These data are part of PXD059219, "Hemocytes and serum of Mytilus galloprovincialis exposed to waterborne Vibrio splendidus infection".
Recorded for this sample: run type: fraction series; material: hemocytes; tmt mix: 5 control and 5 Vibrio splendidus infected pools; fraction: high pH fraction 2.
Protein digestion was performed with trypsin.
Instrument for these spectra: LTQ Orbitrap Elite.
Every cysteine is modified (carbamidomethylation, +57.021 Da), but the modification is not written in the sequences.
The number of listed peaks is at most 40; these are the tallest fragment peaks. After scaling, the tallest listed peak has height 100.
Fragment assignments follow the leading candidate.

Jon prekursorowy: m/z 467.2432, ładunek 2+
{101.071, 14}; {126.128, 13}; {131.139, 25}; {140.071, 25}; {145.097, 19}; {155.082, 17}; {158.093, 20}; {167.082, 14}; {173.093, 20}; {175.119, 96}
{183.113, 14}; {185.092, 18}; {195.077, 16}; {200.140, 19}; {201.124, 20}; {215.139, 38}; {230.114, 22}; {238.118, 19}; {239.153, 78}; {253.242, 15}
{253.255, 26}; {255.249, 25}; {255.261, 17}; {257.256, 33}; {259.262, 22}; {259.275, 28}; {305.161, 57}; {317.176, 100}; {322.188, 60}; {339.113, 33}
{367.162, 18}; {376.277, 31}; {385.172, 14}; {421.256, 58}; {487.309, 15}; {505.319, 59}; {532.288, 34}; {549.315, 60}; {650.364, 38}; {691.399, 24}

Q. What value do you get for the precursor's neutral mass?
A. 932.472 Da, calculated as (m/z − 1.00728) × 2.

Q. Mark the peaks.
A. 175.12 (y1+); 322.19 (y2+); 421.26 (y3+); 549.32 (y4+); 650.36 (y5+); 385.17 (b4+); 158.09 (y1-NH3+); 305.16 (y2-NH3+); 532.29 (y4-NH3+); 195.08 (b2-H2O+); 367.16 (b4-H2O+); 185.09 (a2+); 145.10 (int TA-CO); 155.08 (int TA-H2O); 173.09 (int TA); 230.11 (int TQ); 101.07 (immonium Q)

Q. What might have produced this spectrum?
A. [Gln->pyro-Glu]-QTATQVFR
Confidence in the match: 99%

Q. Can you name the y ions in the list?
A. y1, y2, y3, y4 and y5.

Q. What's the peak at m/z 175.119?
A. The peak at m/z 175.119 is assigned to y1+, which represents the last residue (R), charge 1+.

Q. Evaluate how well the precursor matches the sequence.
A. Compared with the calculated m/z (467.2431), the error amounts to +0.3 ppm.

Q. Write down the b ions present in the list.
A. b4.